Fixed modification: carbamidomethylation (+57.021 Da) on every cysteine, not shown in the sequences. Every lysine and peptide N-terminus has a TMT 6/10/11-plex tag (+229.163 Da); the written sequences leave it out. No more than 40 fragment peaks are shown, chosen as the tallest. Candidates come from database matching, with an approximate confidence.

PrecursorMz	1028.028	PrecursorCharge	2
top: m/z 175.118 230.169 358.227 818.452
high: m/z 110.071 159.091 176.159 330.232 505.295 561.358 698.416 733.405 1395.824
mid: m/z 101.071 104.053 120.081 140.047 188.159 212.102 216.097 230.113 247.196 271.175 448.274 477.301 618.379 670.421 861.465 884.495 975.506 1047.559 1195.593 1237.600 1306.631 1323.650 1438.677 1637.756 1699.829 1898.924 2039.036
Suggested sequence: QFIDQNFDGMQTLIR
Conf.: very strong, 99%
Modified residues: only the fixed ones | Calculated mass: 2054.0458 Da | Matched intensity: 58% | Bonds covered: 8 of 14 | Protein: Calcium-transporting ATPase (NEMVEDRAFT_v1g166010, A7S3H9) | Protein's organism: Nematostella vectensis | Order not shown by the fragments: F7-D8, G9-I14
Assigned peaks: 175.118 = y1 | 818.452 = y7 | 358.227 = b1 | 505.295 = b2 | 618.379 = b3 | 733.405 = b4 | 861.465 = b5 | 975.506 = b6 | 1237.600 = b8 | 271.175 = y2-NH3 | 330.232 = a1 | 477.301 = a2 | 212.102 = internal QT-H2O | 230.113 = internal QT | 101.071 = Imm-Q | 104.053 = Imm-M | 120.081 = Imm-F | 230.169 = whole tag

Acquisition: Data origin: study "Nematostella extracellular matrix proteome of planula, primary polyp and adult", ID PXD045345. The analysed material came from Nematostella vectensis. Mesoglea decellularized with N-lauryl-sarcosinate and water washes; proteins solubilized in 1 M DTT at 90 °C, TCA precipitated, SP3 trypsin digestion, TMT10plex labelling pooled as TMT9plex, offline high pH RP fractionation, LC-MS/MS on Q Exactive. Sample conditions: material: decellularized mesoglea (extracellular matrix). Cleaved with trypsin. Analysis was carried out on Q Exactive.